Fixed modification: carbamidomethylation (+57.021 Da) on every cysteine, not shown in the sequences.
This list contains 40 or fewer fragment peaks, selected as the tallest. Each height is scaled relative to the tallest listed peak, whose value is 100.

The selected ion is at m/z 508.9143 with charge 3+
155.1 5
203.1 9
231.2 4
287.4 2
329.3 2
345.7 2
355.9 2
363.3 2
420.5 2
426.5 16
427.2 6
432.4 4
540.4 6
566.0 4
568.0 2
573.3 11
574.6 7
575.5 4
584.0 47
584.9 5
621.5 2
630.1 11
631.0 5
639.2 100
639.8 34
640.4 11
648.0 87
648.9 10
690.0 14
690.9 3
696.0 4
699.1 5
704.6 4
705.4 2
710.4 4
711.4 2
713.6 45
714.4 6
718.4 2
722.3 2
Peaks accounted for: {"y3 +TDK": 363.3, "y5 +PL": 573.3, "y6 +H": 710.4, "y6++": 355.9, "y9++ +MTH": 540.4, "y10++ +S": 584.0, "y11++ +Q": 648.0, "y12++ +M": 713.6, "b2 +VM": 231.2, "b12++": 690.0, "y11-H2O+++": 426.5, "a2": 203.1, "y6 iso1": 711.4}
Peptide matches:
* VMQSMTHHPLTDK (high)
PTMs: none
Formula: C64H105N19O20S2
Share of listed intensity explained: 50%
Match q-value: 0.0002
Organism: Bdellovibrio bacteriovorus
Precursor neutral mass: 1523.721 Da

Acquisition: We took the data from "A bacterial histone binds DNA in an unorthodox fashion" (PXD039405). The sample: organism: Bdellovibrio bacteriovorus; material: cells; extract: sucrose gradient top fraction (soluble cytosolic proteins); method: LTQ Orbitrap Velos, CID, 120 min stepped gradient. Cleavage enzyme: trypsin. The spectra were recorded with CID fragmentation. Fragments were measured at unit resolution, so match them within 0.5 m/z.